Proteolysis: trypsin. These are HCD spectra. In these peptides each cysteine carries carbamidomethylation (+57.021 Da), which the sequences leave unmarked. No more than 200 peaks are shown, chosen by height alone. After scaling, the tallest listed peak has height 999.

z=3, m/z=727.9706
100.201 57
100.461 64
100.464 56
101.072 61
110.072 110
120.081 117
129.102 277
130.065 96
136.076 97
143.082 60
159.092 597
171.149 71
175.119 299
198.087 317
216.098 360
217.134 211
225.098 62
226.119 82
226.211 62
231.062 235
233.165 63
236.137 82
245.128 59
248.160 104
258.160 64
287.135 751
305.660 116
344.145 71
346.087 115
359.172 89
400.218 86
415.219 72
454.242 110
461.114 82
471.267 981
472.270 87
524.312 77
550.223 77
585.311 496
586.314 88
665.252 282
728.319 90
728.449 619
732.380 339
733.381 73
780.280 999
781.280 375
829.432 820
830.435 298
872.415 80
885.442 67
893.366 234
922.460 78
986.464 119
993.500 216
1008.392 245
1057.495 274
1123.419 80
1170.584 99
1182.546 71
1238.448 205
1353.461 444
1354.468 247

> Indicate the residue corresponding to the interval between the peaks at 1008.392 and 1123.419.
A gap of 115.027 fits aspartate (D), residue mass 115.027.

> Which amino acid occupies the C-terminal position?
Arginine, written R.

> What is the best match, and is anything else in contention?
DRDYDDIDDDDPFNPQAR
Confidence: confident
Alternative assignments: none close

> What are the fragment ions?
y1 175.119
y4 471.267
y4++ 236.137
y5 585.311
y6 732.380
y7 829.432
y7++ 415.219
b4 550.223
b5 665.252
b6 780.280
b7 893.366
b8 1008.392
b9 1123.419
b10 1238.448
b11 1353.461
y4-NH3 454.242
a3 359.172
internal PF-CO 217.134
internal PQ 226.119
internal DD 231.062
internal PF 245.128
internal DDI 344.145
internal DDD 346.087
internal DDDD 461.114
immonium Q 101.072
immonium F 120.081
immonium Y 136.076
y4 M+1 472.270
y5 M+1 586.314
y6 M+1 733.381
b6 M+1 781.280
y7 M+1 830.435
b11 M+1 1354.468

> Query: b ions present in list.
b4, b5, b6, b7, b8, b9, b10 and b11.

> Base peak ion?
mz=780.280; ion=b6; description=the first 6 residues (DRDYDD), charge 1+

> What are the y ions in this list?
y1, y4, y5, y6 and y7.

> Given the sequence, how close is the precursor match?
The calculated m/z equals 727.9700; accordingly, the error equals +0.8 ppm.